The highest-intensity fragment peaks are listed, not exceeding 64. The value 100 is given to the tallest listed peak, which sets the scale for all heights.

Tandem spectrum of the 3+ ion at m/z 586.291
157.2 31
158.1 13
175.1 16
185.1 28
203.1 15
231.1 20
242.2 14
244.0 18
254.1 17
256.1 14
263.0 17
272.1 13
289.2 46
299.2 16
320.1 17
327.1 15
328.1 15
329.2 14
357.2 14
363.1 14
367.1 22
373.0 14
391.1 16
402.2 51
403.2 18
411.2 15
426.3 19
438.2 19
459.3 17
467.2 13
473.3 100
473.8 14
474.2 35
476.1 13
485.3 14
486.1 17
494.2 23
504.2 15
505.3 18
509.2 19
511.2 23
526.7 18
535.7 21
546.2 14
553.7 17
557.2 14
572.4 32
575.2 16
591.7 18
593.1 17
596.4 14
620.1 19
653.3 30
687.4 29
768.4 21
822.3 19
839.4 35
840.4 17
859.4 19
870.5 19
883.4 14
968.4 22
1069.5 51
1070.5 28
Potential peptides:
1. M[Oxidation]DGAIAITEADGHIQAK: near certain, 99%
PTMs: oxidation on M1; Molecular formula: C73H121N21O27S; Share of listed intensity explained: 32%; Source protein: ornithine cyclodeaminase (Tery_4659, Q10VU6); Protein positions: 404-420; Taxon: Trichodesmium erythraeum; Neutral mass: 1755.851 Da; Stretches of unproven order: M1-D2, I14-K17
Ions assigned:
mz,ion
1069.5,y10+
839.4,y8+
572.4,b12-H2O++
653.3,y6+
1070.5,y10+ iso1
968.4,y9+
535.7,y10++
768.4,y7+
822.3,y8-NH3+
591.7,y11++
263.0,b2+
459.3,y4+
320.1,b3+
840.4,y8+ iso1
391.1,b4+
575.2,b6+
504.2,b5+
327.1,y6++
363.1,a4+
596.4,y5+

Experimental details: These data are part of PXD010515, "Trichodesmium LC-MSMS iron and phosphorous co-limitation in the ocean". Origin (species): Trichodesmium erythraeum IMS101. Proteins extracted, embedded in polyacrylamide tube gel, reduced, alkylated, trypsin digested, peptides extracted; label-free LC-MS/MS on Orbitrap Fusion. The sample: strain: IMS101. Enzymatic digestion was performed using trypsin. The spectra were recorded on Orbitrap Fusion. Fragment masses are of low resolution, good to about 0.5 m/z.